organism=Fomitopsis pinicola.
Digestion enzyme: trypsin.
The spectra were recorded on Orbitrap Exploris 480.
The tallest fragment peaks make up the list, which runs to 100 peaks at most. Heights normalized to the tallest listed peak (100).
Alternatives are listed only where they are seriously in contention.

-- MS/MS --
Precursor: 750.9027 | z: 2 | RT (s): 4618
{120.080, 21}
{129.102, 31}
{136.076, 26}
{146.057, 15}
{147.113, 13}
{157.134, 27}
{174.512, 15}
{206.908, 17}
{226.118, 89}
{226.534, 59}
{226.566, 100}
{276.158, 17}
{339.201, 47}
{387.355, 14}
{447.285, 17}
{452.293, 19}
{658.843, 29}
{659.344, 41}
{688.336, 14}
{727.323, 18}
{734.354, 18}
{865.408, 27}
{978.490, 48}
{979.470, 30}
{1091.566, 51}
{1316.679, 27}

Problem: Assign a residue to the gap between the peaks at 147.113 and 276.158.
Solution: A residue mass of 129.043, that of glutamate (E), matches the observed gap of 129.045.

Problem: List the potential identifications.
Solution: ALPQLLMTDEIEK
Probability: 99%

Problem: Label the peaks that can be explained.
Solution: [(1091.566, "y9"), (978.490, "y8"), (339.201, "internal-LPQ"), (659.344, "y11²⁺ 13C"), (129.102, "y1-H2O"), (658.843, "y11²⁺"), (865.408, "y7"), (157.134, "a2"), (1316.679, "y11"), (734.354, "y6"), (276.158, "y2"), (147.113, "y1")]

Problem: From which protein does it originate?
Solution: Uncharacterized protein (FOMPIDRAFT_1051110, S8FKN9, Fomitopsis schrenkii), residues 603 to 615.

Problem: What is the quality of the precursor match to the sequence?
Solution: theoretical_mz=750.9025; error=+0.2 ppm.